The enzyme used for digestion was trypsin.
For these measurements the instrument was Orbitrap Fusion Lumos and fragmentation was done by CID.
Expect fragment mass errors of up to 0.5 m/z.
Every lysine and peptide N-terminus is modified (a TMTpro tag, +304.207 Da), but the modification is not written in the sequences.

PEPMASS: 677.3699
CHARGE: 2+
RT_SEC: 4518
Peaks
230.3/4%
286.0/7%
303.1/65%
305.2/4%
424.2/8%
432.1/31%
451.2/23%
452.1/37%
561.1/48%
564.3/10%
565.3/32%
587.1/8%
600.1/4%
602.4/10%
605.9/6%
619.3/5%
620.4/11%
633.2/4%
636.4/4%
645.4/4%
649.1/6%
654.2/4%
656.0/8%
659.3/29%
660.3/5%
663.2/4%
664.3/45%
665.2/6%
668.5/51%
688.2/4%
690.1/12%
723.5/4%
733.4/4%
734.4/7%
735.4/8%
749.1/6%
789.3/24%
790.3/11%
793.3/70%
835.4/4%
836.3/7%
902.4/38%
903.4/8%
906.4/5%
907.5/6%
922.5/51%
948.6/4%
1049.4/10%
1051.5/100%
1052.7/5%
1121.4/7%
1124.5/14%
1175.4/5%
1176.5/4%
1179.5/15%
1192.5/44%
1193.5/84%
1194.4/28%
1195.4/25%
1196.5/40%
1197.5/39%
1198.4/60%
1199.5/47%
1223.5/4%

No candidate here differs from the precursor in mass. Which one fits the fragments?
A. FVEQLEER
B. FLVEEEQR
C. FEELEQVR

The answer is B, FLVEEEQR. Series b and y, matched ions: 3 for A, 13 for B and 3 for C.

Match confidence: 0.99
Matched peaks: b6 1051.5, b4 793.3, y2 303.1, parent-18^2 668.5, b5 922.5, y4 561.1, b3 664.3, y7 902.4, b1 452.1, b2 565.3, y3 432.1, y6 789.3, b7 1179.5, y5 690.1, y6 isotope 790.3, a1 424.2, y7 isotope 903.4, y2-17 286.0, b3 isotope 665.2, a3 636.4